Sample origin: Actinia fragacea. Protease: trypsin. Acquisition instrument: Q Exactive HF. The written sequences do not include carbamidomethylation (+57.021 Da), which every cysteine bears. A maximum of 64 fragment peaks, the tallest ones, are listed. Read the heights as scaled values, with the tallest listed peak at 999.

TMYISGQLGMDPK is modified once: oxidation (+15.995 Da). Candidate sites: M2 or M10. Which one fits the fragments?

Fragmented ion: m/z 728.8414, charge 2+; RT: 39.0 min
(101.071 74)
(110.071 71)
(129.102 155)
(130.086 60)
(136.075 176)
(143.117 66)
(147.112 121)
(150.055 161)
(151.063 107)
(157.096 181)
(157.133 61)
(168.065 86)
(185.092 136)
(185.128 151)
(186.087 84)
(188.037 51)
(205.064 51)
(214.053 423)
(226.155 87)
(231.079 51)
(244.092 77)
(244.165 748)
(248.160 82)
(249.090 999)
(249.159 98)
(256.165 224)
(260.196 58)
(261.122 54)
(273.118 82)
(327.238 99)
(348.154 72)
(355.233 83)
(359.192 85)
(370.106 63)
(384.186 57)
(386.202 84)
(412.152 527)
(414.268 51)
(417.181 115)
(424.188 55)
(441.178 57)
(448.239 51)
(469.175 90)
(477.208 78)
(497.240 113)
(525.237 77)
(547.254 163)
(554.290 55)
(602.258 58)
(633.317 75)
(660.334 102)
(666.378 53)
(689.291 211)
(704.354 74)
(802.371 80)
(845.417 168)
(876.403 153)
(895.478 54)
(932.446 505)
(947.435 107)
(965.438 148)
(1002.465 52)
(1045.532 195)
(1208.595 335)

Localization to M2 is in line with b2 at 249.090, b3 at 412.152 and y9 at 932.446; localization to M10 is not. The site is M2: TM(ox)YISGQLGMDPK.

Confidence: 0.99
Assignments:
mz,ion
101.071,Imm-Q
129.102,y1-18
130.086,y1-17
136.075,Imm-Y
147.112,y1
185.092,b2-64
186.087,int GQ
226.155,y2-18
231.079,b2-18
244.165,y2
249.090,b2
273.118,int SGQ
348.154,b3-64
359.192,y3
386.202,int ISGQ
412.152,b3
417.181,int LGMD
424.188,int M(ox)YI
497.240,a4
525.237,b4
547.254,y5
660.334,y6
845.417,y8
932.446,y9
1045.532,y10
1208.595,y11